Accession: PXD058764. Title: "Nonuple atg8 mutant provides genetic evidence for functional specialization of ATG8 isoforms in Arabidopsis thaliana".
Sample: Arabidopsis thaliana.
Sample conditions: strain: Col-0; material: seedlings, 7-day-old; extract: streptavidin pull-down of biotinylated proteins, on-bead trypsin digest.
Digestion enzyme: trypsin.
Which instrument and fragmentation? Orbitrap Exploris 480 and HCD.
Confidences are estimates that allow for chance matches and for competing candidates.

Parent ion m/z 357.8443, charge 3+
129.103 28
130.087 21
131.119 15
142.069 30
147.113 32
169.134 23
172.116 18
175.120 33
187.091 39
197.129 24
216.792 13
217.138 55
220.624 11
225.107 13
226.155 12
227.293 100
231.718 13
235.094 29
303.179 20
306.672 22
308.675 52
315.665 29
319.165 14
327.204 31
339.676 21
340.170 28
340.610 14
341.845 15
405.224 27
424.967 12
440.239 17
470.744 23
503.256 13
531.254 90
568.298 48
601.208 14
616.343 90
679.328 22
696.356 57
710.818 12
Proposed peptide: MMIQQHQR
Conf.: 99%
Other contenders: n/a
Modified residues: none
Formula: C43H74N16O12S2
Calculated mass: 1070.5114 Da
Error: -0.3 ppm
Cleavages seen: 7 of 7
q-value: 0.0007
Measured neutral mass: 1070.511 Da
Order taken from the database: none
Annotated peaks:
696.356	y5
568.298	y4
175.120	y1
235.094	a2
340.170	y5-NH3++
405.224	y6++
470.744	y7++
679.328	y5-NH3
303.179	y2
440.239	y3
220.624	y3++